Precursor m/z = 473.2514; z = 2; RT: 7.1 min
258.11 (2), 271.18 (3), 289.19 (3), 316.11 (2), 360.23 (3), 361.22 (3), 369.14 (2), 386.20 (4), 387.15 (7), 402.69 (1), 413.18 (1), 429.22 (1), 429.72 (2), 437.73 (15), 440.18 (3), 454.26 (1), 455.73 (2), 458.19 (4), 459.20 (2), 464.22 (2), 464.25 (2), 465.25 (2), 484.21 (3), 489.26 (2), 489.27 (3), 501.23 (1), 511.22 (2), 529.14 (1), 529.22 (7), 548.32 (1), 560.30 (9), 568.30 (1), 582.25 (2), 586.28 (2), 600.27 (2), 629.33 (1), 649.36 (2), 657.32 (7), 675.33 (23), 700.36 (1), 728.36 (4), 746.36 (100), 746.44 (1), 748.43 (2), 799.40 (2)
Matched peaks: 258.11 -> int ADA, 271.18 -> b_3, 289.19 -> y_3, 316.11 -> int DAE, 360.23 -> y_4, 386.20 -> b_4, 387.15 -> int ADAE, 429.22 -> y_9-NH3^2+, 437.73 -> y_9^2+, 464.25 -> parent-H2O^2+, 489.26 -> y_5, 560.30 -> y_6, 586.28 -> b_6, 629.33 -> a_7, 657.32 -> b_7, 675.33 -> y_7, 700.36 -> a_8, 728.36 -> b_8, 746.36 -> y_8, 799.40 -> b_9
ID: AKADAEAAAK (confidence 99%)
Calculated mass: 944.4927 Da | Explained intensity: 79% | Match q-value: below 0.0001 | Order taken from the database: none

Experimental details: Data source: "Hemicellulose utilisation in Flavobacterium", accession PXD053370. The sample was prepared from Flavobacterium sp. F52. The sample: strain: DSM2064 (UW101); material: whole cells; medium: minimal A medium with glucose. The protease here was trypsin. Source instrument: Orbitrap Fusion.